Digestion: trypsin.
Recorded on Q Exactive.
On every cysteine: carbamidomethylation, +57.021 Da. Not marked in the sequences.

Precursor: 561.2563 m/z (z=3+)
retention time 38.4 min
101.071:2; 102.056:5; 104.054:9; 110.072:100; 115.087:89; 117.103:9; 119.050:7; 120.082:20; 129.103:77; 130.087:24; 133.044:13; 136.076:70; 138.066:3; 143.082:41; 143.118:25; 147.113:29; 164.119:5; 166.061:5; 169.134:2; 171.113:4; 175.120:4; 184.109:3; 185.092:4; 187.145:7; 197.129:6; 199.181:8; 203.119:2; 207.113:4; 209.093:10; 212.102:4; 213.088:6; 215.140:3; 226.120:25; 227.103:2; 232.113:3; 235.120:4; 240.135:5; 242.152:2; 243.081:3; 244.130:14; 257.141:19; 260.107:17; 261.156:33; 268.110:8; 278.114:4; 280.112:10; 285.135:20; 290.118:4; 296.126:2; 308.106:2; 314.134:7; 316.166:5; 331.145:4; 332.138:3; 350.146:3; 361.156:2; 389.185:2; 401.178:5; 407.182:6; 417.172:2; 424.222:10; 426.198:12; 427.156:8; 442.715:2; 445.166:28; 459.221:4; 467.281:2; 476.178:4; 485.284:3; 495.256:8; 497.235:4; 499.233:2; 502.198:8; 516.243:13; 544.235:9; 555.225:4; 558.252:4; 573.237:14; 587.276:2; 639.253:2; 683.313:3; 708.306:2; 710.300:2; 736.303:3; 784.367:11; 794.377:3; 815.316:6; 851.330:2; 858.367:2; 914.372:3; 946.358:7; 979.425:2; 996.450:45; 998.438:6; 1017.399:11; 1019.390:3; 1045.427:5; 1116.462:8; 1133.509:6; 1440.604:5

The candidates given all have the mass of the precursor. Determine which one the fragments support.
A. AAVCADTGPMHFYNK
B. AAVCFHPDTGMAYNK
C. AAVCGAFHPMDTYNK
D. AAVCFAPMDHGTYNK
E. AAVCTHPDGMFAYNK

Best fit: B
The b and y ions that match come to 7 for A, 11 for B, 6 for C, 7 for D and 7 for E.

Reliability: secure, 99%
Annotation:
ion	m/z
imm. M	104.054
imm. H	110.072
a2	115.087
imm. F	120.082
y1-H2O	129.103
y1-NH3	130.087
imm. C(cam)	133.044
imm. Y	136.076
b2	143.082
int AV-CO	143.118
y1	147.113
int AV	171.113
int PD-CO	185.092
int PD	213.088
int VC-CO	232.113
int HP	235.120
b3	242.152
y2-NH3	244.130
int FH-CO	257.141
int VC	260.107
y2	261.156
int YN	278.114
int CF-CO	280.112
int FH	285.135
int TGM	290.118
int PDT-H2O	296.126
int CF	308.106
int PDT	314.134
int AVC	331.145
int HPD	350.146
int TGMA	361.156
y3	424.222
int CFH	445.166
y4	495.256
int PDTGM	502.198
int VCFH	544.235
y10-H2O^2	558.252
int PDTGMA	573.237
y6	683.313
y7	784.367
y9-NH3	979.425
y9	996.450
y10	1133.509
y12	1440.604